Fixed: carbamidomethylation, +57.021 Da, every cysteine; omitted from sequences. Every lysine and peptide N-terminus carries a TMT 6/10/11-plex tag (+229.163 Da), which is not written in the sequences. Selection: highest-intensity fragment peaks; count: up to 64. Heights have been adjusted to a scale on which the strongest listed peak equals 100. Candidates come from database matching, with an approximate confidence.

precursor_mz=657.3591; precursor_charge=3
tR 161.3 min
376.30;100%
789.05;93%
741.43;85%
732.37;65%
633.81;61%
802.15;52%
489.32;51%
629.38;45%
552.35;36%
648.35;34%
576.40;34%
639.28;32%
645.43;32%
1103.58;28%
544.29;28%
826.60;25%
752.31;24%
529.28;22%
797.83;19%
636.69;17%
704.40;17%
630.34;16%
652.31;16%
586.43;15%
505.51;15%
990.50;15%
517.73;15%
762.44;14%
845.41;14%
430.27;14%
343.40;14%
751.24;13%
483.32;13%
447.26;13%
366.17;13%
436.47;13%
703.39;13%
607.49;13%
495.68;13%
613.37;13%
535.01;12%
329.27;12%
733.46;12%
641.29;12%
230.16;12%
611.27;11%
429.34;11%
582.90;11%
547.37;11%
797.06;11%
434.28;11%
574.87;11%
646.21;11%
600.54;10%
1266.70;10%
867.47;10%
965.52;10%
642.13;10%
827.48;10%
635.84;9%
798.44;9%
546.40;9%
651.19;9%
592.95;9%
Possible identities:
1. TVEGQDMLYQSLK	high
Molecular formula: C81[13C]8H146N18[15N]2O27S | Mass error: -2.1 ppm | Bond coverage: 6 of 12 | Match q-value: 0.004 | Residues the ladder does not order: T1-M7
Marked peaks: 376.30 -> y1 | 430.27 -> b2 or b6(2+) | 434.28 -> y5(2+) | 489.32 -> y2 | 495.68 -> b7(2+) | 552.35 -> b8(2+) | 576.40 -> y3 | 633.81 -> b9(2+) | 704.40 -> y4 | 732.37 -> b11-H2O(2+) | 741.43 -> b11(2+) | 789.05 -> b12-H2O(2+) | 797.83 -> b12(2+) | 867.47 -> y5 | 990.50 -> b7 | 1103.58 -> b8 | 1266.70 -> b9

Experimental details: The biological source of the sample is Rattus norvegicus. Recorded for this sample: strain: Han Wistar (RjHan:WI); time: 12 weeks on diet; diet: CDAA and CSAA animals mixed in one TMT plex. Protein digestion was performed with trypsin. These are CID spectra acquired on Orbitrap Fusion Lumos. Fragments were measured at unit resolution, so match them within 0.5 m/z.